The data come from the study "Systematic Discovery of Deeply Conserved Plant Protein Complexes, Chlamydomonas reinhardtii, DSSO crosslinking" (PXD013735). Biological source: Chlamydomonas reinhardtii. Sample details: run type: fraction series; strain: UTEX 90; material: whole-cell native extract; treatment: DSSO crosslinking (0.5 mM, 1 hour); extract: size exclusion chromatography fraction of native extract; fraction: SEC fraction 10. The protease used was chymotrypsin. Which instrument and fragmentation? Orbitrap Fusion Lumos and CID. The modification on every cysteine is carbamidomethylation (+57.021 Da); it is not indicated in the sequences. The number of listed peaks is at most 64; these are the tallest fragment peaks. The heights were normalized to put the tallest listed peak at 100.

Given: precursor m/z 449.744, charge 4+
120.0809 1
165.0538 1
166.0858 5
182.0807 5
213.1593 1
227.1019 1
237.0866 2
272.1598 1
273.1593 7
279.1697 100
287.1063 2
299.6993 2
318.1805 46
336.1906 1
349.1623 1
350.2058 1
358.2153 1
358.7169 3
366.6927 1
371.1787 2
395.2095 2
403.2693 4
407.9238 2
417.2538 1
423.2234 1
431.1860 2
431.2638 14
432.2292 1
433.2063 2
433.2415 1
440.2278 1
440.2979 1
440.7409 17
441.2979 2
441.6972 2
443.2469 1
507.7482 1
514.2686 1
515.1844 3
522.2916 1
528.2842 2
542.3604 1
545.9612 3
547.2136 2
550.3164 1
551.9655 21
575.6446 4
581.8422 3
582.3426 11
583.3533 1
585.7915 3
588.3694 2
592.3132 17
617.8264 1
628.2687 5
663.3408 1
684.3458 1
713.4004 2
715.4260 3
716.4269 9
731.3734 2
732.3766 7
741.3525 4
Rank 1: AALKELGVKLPEDEHF (strong, 90%)
Modified residues: none
Elemental formula: C82H130N20O25
Theoretical neutral mass: 1794.9516 Da
Explained intensity: 11%
Backbone bonds with an ion: 7 of 15
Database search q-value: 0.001
Precursor neutral mass: 1794.947 Da
Peak identities: 551.9655 = y14+++; 166.0858 = y1+; 575.6446 = y15+++; 585.7915 = y10++; 547.2136 = y4+; 417.2538 = b12+++; 507.7482 = y8++; 514.2686 = y13+++; 120.0809 = imm(F)